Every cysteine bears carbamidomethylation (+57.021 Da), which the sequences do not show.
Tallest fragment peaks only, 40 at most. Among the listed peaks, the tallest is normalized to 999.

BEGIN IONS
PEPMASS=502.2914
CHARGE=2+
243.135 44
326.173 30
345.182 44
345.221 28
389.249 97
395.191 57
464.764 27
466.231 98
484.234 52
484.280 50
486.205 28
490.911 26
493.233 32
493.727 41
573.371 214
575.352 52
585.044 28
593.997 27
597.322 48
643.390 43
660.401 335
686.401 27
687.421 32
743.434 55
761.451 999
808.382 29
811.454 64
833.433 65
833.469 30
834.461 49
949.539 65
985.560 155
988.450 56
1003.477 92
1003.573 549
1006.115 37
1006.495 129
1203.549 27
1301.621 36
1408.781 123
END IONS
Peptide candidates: {"EITSAIK[+86.0368]R": "90%"}
Mods: hydroxyisobutyrylation on K7; Calculated mass: 1002.5710 Da; Precursor mass error: -2.7 ppm; Matched intensity: 62%; Backbone bonds with an ion: 4 of 7; Protein: Methylmalonyl-CoA mutase, mitochondrial (Mmut, P16332); Order not shown by the fragments: E1-I2, A5-I6, K7-R8
Peak assignments: {"761.451": "y6", "1003.573": "prec", "660.401": "y5", "573.371": "y4", "389.249": "y2", "811.454": "b7-H2O", "743.434": "y6-H2O", "484.234": "b5-H2O", "597.322": "b6-H2O", "243.135": "b2", "326.173": "b3-H2O"}

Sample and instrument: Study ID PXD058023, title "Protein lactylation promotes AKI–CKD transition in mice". Sample from Mus musculus. Sample conditions: material: kidney. Proteolysis: trypsin. Note that the instrument was timsTOF Pro. Peaks come from MaxQuant's processed lists, in which most multiply charged fragments are given as 1+.